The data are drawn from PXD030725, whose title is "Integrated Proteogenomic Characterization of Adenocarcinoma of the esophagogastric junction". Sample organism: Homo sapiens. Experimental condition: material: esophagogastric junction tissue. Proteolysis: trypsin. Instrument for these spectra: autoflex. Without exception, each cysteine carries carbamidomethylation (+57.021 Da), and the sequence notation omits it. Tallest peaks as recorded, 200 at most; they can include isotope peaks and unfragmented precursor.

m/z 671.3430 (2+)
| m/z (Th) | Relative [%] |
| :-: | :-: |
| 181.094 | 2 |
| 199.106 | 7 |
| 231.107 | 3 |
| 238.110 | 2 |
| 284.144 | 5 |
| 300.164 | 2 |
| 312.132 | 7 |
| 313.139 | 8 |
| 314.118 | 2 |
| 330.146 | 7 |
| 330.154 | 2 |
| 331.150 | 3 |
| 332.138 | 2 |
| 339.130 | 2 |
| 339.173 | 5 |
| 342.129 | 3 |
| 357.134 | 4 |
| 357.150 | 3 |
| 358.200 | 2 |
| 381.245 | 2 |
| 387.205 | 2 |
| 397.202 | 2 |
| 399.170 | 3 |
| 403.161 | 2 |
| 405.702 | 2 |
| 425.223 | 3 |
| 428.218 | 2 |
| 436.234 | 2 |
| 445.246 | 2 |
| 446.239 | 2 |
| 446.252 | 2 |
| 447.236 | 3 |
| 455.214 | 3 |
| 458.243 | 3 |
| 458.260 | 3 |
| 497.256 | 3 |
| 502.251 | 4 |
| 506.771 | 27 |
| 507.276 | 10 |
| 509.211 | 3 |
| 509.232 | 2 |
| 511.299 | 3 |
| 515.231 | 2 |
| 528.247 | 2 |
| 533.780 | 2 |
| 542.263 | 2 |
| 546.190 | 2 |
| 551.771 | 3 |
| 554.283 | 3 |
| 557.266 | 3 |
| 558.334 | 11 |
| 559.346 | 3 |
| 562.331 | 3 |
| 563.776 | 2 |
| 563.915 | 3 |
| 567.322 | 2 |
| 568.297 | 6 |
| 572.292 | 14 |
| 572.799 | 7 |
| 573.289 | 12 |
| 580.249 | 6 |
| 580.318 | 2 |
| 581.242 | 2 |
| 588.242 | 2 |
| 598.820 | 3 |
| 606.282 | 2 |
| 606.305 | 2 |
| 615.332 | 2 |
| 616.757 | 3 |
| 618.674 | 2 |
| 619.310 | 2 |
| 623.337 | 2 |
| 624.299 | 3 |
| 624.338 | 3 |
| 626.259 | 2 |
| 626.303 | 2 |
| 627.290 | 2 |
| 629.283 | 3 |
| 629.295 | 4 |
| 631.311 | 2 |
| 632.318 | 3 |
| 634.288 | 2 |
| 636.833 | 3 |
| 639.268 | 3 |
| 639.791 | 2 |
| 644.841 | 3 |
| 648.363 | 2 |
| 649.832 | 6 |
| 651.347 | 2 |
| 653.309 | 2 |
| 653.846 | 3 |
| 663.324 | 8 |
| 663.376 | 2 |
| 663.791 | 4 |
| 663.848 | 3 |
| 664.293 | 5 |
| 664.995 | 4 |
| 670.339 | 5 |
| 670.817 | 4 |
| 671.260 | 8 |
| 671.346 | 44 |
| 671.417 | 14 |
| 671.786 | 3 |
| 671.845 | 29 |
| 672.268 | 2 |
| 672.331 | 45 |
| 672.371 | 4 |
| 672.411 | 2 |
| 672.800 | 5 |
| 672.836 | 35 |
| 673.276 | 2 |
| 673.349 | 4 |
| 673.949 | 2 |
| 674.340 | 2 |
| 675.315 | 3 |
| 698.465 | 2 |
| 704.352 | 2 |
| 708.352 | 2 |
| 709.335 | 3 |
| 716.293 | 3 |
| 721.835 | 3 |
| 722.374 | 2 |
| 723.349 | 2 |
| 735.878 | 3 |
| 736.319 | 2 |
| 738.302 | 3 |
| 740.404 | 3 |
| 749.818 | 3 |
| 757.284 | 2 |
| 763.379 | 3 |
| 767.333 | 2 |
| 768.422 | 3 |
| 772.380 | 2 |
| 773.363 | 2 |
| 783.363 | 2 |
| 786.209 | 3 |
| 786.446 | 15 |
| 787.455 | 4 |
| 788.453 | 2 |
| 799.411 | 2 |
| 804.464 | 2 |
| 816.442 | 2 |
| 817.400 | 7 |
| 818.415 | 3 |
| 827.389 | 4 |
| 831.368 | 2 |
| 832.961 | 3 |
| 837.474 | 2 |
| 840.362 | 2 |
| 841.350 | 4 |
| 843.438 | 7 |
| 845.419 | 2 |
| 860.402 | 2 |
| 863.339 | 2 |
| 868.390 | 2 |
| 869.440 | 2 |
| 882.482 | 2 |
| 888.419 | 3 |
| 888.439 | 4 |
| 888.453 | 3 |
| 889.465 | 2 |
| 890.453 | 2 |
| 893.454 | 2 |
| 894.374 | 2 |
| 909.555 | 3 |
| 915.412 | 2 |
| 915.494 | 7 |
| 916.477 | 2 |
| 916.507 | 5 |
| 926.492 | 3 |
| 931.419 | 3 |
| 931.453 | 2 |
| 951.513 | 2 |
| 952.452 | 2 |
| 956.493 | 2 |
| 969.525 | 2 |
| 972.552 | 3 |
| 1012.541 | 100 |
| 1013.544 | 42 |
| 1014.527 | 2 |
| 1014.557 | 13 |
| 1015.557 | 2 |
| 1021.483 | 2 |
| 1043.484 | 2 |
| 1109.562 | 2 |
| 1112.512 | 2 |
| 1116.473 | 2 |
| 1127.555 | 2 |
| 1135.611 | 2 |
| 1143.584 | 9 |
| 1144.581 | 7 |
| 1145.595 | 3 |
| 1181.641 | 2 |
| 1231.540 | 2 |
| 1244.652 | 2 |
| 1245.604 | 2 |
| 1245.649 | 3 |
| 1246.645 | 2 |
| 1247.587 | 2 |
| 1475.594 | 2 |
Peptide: PTMPEDLLAQAR
Posterior probability: 99%
Modifications: none
Chemical formula: C57H96N16O19S
Share of listed intensity explained: 40%
Backbone bonds with an ion: 6 of 11
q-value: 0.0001
From protein: E3 ubiquitin-protein ligase RNF213 (RNF213, Q63HN8)
Residues: 4481-4492
Precursor neutral mass: 1340.671 Da
Cleavage: one end was not made by the enzyme
Explained peaks: 445.246 -> y4, 558.334 -> y5 +L, 786.446 -> y7 +DL, 915.494 -> y8 +E, 458.243 -> y8(2+), 1012.541 -> y9 +P, 506.771 -> y9(2+), 1143.584 -> y10 +M, 572.292 -> y10(2+), 199.106 -> b2 +PT, 330.146 -> b3 +M, 428.218 -> y4-NH3, 768.422 -> y7-H2O, 563.776 -> y10-NH3(2+), 181.094 -> b2-H2O, 312.132 -> b3-H2O, 671.346 -> prec(2+), 342.129 -> PED internal, 455.214 -> PEDL internal, 568.297 -> PEDLL internal, 331.150 -> b3 M+1, 507.276 -> y9(2+) M+1, 572.799 -> y10(2+) M+1, 671.845 -> prec(2+) M+1, 787.455 -> y7 M+1, 788.453 -> y7 M+2, 1013.544 -> y9 M+1, 1144.581 -> y10 M+1